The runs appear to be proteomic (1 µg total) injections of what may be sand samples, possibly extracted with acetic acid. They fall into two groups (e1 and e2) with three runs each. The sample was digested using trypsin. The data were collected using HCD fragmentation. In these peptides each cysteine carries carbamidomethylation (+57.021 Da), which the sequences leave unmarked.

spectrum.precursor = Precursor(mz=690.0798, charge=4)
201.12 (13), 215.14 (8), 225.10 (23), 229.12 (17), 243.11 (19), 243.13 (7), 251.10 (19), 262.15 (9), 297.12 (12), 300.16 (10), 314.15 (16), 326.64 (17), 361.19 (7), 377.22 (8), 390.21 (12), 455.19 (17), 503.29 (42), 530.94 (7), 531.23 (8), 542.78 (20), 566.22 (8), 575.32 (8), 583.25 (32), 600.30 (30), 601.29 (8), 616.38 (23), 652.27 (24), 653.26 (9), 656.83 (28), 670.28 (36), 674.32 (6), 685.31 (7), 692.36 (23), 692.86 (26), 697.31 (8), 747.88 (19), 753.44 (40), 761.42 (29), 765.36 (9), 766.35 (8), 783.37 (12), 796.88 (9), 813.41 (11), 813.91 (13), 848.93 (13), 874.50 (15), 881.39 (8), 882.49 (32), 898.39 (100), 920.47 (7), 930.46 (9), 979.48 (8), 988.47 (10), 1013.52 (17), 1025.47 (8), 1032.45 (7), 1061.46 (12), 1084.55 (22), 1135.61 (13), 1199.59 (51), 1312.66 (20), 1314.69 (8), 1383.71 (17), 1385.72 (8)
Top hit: HSTEQSLDYANQAIDAMEHILQSR, probability 99%
PTMs: none | Elemental formula: C115H181N35O42S | Mass error: +2.8 ppm | Bonds covered: 19 of 23
Labelled peaks: 262.15 [y2] | 390.21 [y3] | 503.29 [y4] | 616.38 [y5] | 753.44 [y6] | 377.22 [y6^2+] | 882.49 [y7] | 1013.52 [y8] | 1084.55 [y9] | 542.78 [y9^2+] | 1199.59 [y10] | 600.30 [y10^2+] | 1312.66 [y11] | 656.83 [y11^2+] | 1383.71 [y12] | 692.36 [y12^2+] | 813.41 [y14^2+] | 848.93 [y15^2+] | 930.46 [y16^2+] | 225.10 [b2] | 455.19 [b4] | 583.25 [b5] | 670.28 [b6] | 783.37 [b7] | 898.39 [b8] | 1061.46 [b9] | 531.23 [b9^2+] | 747.88 [y13-17^2+] | 566.22 [b5-17] | 652.27 [b6-18] | 653.26 [b6-17] | 326.64 [b6-18^2+] | 765.36 [b7-18] | 201.12 [int SL] | 229.12 [int LD] | 243.11 [int NQ] | 300.16 [int AID] | 314.15 [int ANQ] | 692.86 [y12^2+ isotope] | 813.91 [y14^2+ isotope]